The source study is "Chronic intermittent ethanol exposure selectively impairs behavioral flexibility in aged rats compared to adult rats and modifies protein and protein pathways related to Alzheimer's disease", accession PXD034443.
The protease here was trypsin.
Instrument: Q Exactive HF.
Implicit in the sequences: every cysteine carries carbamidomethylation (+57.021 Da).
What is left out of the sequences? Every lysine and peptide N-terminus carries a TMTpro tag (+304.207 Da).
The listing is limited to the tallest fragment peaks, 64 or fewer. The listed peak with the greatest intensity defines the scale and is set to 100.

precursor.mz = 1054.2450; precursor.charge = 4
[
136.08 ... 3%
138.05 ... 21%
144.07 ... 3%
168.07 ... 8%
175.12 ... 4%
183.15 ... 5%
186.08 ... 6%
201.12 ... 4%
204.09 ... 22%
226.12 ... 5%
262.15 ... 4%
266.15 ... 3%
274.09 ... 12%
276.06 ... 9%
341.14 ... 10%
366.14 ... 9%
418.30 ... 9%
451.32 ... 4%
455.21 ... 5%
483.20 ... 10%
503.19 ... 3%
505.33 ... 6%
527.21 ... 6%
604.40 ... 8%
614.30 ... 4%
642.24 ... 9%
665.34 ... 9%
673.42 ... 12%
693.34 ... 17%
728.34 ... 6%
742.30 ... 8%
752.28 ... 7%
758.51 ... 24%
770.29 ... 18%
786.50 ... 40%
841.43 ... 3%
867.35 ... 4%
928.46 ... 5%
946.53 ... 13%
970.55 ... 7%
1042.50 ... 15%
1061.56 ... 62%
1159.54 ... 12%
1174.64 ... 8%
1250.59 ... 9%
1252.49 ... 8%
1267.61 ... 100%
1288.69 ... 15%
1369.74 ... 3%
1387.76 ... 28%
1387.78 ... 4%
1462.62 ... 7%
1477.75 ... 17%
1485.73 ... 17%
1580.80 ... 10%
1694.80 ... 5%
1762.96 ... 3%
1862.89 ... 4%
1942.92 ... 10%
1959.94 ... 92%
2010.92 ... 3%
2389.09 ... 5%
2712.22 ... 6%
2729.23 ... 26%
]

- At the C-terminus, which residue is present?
  Arginine (R)

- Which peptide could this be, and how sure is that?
  LSVS[+79.9663]LCDLNVPGADGEDGAPPAGCPIPQNSLNSQHSR
Posterior probability: 0.99

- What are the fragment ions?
  y11	1267.61
y18	1959.94
b7-H3PO4	1061.56
b5-H3PO4	786.50
b10-H3PO4	1387.76
y27	2729.23
y13	1477.75
b10	1485.73
y9	1042.50
b9-H3PO4	1288.69
b6-H3PO4	946.53
b4-H3PO4	673.42
b7	1159.54
internal PPAGC	483.20
internal PGAD	341.14
y18-NH3	1942.92
b1	418.30
internal CD	276.06
y11-NH3	1250.59
b3	604.40
b8-H3PO4	1174.64
b2	505.33
internal PGADGE	527.21
y6	728.34
y27-NH3	2712.22
y8	928.46
internal PQ	226.12
y23	2389.09
y15	1694.80
y17	1862.89
y5	614.30
internal SL	201.12
y1	175.12
y2	262.15
internal APP	266.15
y7	841.43
internal CDLN	503.19

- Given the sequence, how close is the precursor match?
  The computed m/z is 1054.2455; the error is therefore -0.5 ppm.

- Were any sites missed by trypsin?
  No missed sites.